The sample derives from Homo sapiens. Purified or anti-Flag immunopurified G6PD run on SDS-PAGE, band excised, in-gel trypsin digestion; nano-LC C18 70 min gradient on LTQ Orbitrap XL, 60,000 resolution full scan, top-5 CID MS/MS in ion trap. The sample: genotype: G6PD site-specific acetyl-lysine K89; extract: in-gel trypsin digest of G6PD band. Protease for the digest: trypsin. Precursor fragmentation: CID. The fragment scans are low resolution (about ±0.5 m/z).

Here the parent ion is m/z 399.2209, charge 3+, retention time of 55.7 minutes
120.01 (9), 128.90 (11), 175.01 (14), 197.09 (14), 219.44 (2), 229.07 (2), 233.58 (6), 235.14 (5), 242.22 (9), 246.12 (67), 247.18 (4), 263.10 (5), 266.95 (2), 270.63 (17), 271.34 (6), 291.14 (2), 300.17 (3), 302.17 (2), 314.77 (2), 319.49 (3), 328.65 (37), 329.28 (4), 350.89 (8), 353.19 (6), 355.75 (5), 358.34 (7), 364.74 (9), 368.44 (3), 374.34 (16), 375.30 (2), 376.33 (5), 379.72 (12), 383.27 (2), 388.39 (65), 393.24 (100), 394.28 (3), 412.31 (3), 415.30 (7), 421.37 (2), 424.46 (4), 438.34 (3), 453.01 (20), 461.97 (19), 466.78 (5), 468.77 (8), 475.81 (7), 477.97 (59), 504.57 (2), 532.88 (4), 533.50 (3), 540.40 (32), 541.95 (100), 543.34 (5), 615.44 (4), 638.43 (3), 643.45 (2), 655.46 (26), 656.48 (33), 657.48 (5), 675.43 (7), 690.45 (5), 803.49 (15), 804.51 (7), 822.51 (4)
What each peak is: y3 = 393.24; y8^2+ = 541.95; y2 = 246.12; y7^2+ = 477.97; b5^2+ or y5^2+ = 328.65; b5 = 656.48; y4 = 540.40; y5 = 655.46; y4^2+ = 270.63; b6 = 803.49; y1 = 175.01; y3^2+ = 197.09; b2 = 242.22; imm(F) = 120.01; b6 isotope = 804.51; b7^2+ = 475.81; b5 isotope = 657.48; y3 isotope = 394.28
Top candidate: LKLE[Carbamidomethyl]DFFAR
Conf.: 55%
Other possibilities: LK[Carbamidomethyl]LEDFFAR (10%); LKLED[Carbamidomethyl]FFAR (10%)